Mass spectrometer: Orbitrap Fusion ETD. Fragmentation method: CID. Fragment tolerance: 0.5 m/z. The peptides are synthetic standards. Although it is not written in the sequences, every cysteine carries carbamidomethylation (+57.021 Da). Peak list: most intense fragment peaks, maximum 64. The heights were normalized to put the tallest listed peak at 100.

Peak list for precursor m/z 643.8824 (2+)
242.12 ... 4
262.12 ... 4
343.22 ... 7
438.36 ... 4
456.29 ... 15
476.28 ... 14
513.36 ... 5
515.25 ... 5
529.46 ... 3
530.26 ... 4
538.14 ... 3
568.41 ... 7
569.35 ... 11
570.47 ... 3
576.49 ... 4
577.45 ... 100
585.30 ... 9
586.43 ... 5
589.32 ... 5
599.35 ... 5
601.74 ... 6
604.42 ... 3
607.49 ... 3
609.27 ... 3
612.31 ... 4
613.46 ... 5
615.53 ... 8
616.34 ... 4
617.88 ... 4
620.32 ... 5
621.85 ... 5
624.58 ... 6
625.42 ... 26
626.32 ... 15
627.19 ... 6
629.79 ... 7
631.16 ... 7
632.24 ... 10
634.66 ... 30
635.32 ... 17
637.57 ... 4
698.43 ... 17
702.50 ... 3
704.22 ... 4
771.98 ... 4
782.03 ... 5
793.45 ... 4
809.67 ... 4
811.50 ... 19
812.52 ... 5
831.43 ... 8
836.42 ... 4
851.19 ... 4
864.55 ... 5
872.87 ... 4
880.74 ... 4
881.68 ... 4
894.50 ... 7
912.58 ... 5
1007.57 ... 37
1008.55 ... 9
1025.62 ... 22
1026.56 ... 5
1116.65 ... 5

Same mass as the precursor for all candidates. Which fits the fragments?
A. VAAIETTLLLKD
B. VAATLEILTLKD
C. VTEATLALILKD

Option B.

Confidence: 99%
Annotation: 242.12 -> b3; 262.12 -> y2; 343.22 -> b4; 438.36 -> b5-H2O; 456.29 -> b5; 476.28 -> y4; 577.45 -> b11²⁺; 585.30 -> b6; 589.32 -> y5; 634.66 -> parent-H2O²⁺; 698.43 -> b7; 702.50 -> y6; 793.45 -> b8-H2O; 811.50 -> b8; 812.52 -> b8 isotope; 831.43 -> y7; 894.50 -> b9-H2O; 912.58 -> b9; 1007.57 -> b10-H2O; 1008.55 -> b10-H2O isotope; 1025.62 -> b10; 1026.56 -> b10 isotope; 1116.65 -> y10